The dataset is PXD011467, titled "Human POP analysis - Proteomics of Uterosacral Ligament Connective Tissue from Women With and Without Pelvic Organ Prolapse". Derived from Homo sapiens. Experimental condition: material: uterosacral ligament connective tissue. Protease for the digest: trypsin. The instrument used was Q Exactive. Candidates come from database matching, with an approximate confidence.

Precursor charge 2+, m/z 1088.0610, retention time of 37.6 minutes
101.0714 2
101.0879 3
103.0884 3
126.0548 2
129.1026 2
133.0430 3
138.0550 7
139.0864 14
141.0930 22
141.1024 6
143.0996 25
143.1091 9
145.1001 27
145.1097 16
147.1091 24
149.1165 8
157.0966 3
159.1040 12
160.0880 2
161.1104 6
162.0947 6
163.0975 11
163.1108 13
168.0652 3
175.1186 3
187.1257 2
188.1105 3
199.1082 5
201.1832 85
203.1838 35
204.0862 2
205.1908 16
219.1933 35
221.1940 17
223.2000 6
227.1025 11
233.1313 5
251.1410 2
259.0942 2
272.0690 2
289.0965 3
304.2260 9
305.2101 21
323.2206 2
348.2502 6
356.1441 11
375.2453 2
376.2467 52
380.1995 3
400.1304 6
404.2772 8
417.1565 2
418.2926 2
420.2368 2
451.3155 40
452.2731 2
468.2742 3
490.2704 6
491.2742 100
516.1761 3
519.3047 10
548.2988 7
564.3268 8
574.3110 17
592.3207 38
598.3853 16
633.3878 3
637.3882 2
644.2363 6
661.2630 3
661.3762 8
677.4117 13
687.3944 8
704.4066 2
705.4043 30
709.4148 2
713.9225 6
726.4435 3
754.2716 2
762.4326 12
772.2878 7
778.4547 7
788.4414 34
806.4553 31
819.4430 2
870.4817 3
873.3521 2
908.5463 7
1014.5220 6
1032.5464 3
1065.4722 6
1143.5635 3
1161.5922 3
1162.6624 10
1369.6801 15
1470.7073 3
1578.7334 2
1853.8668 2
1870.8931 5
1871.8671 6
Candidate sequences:
* [+304.2054]-ADTLTPEEC[+57.0215]QQFK[+304.2054] [very strong]
Molecular formula: C80[13C]14H151N23[15N]2O31S
Monoisotopic mass: 2174.1139 Da
Mass error: -3.0 ppm
Bond coverage: 10 of 12
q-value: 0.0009
Species: Homo sapiens
Observed mass: 2174.107 Da
Order taken from the database: P6-E7, C9-Q10
Peak assignments: 101.0714 [imm. Q], 133.0430 [imm. C(cam)], 305.2101 [tag ion], 348.2502 [a1], 356.1441 [int. PEE], 376.2467 [b1], 451.3155 [y1], 491.2742 [b2], 516.1761 [int. PEEC[+57.0215]], 564.3268 [a3], 574.3110 [b3-H2O], 592.3207 [b3], 598.3853 [y2], 677.4117 [a4], 687.3944 [b4-H2O], 705.4043 [b4], 709.4148 [y3-NH3], 726.4435 [y3], 772.2878 [int. PEEC[+57.0215]QQ], 778.4547 [a5], 788.4414 [b5-H2O], 806.4553 [b5], 1014.5220 [y5], 1032.5464 [b7], 1143.5635 [y6], 1161.5922 [b8], 1369.6801 [y8], 1470.7073 [y9]